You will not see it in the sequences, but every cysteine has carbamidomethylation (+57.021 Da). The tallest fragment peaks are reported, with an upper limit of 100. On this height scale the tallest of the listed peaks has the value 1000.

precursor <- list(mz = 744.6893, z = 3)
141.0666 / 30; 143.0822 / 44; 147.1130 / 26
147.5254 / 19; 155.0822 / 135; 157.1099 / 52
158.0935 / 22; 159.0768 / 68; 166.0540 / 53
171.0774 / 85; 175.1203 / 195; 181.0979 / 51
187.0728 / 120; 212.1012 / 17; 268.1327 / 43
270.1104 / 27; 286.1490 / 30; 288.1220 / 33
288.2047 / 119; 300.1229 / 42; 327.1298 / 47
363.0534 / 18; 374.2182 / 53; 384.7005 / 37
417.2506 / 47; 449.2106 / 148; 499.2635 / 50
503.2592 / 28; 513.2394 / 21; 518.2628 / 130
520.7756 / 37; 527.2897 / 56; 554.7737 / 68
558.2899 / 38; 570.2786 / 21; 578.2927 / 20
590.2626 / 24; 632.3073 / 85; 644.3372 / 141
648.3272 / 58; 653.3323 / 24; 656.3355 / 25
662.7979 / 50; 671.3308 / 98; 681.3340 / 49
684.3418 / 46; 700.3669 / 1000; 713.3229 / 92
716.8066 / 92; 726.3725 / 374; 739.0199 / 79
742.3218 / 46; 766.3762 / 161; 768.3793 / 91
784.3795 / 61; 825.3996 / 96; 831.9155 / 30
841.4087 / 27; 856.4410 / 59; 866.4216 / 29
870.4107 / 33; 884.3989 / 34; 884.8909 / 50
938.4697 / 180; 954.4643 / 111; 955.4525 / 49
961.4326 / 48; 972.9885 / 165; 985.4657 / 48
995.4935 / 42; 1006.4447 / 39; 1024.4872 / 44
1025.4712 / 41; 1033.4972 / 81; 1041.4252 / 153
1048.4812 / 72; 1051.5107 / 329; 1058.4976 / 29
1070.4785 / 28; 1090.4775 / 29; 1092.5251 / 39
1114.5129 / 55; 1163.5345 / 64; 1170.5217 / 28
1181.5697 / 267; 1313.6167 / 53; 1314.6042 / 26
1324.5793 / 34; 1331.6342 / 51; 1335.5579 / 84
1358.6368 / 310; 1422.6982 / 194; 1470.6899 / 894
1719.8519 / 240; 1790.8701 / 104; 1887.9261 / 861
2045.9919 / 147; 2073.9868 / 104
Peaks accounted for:
147.1130 → y1
558.2899 → y6
671.3308 → y7
784.3795 → y8
841.4087 → y9
954.4643 → y10
1051.5107 → y11
554.7737 → y12^2
831.9155 → y17^2
1719.8519 → y18
1790.8701 → y19
1887.9261 → y20
972.9885 → y21^2
2045.9919 → y22
187.0728 → b2
288.1220 → b3
513.2394 → b6
1025.4712 → b11
1181.5697 → b13
866.4216 → b19^2
653.3323 → y7-H2O
766.3762 → y8-H2O
1033.4972 → y11-H2O
270.1104 → b3-H2O
327.1298 → b4-H2O
1163.5345 → b13-H2O
159.0768 → a2
739.0199 → precursor-NH3^3
268.1327 → internal-GPP[Oxidation]
300.1229 → internal-P[Oxidation]GE
Peptide call: GETGPAGRP[Oxidation]GEVGPP[Oxidation]GP[Oxidation]P[Oxidation]GPAGEK, 60%; else GETGPAGRP[Oxidation]GEVGP[Oxidation]PGP[Oxidation]P[Oxidation]GPAGEK, 10%
Precursor neutral mass: 2231.046 Da

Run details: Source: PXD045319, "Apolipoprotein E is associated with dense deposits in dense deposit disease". Sample source (organism): Homo sapiens. Sample details: material: laser-microdissected glomeruli (FFPE kidney biopsy); clinical group: dense deposit disease. The digestion used trypsin.